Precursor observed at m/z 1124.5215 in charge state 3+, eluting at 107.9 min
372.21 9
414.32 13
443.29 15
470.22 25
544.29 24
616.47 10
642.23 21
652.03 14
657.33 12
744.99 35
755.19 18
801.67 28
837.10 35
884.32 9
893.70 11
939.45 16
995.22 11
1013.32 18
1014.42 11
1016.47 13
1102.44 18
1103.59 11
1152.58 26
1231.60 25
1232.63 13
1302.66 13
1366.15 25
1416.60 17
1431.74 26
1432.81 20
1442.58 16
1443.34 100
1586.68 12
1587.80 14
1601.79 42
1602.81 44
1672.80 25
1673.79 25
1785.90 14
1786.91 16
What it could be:
1. (tmt)-AIPELDAYEAEGLALDDEDVEELTAS(ph)QR (0.90)
2. (tmt)-AIPELDAYEAEGLALDDEDVEELT(ph)ASQR (0.10)
Modifications: a TMT 6/10/11-plex tag on the N-terminus and phosphorylation on S26 | Theoretical neutral mass: 3370.5544 Da | Mass error: -3.5 ppm | Backbone bonds with an ion: 15 of 27 | Protein match: DNA replication licensing factor MCM2 (MCM2, P49736) | Organism: Homo sapiens | Measured neutral mass: 3370.543 Da
Assigned peaks (top candidate):
b13 isotope 1602.81
b13 1601.79
y13-H3PO4++ or b12++ 744.99
b14++ 837.10
y14-H3PO4++ or b13++ 801.67
b11 1431.74
b14 isotope 1673.79
y3 470.22
b9 1231.60
b23++ 1366.15
b14 1672.80
y5-H3PO4 544.29
y5 642.23
b11 isotope 1432.81
y6 755.19
y8 1013.32
b8 1102.44
b24++ 1416.60
b25-H2O++ 1442.58
b7 939.45
b15 isotope 1786.91
y4-H3PO4 443.29
b15 1785.90
b10++ 652.03
y13 isotope 1587.80
b9 isotope 1232.63
b2 414.32
b10 1302.66
y13 1586.68
y6-H3PO4 657.33
b8 isotope 1103.59
b15++ or y16-H3PO4++ 893.70
y8 isotope 1014.42
b9++ 616.47
y7 884.32
y3-H3PO4 372.21

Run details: Derived from Homo sapiens. Recorded for this sample: strain: HEK293T; material: cells; extract: phosphopeptide enrichment (Fe-NTA); fraction: 3. Protease used: trypsin. Measured on Orbitrap Fusion Lumos (CID). Fragment masses are of low resolution, good to about 0.5 m/z.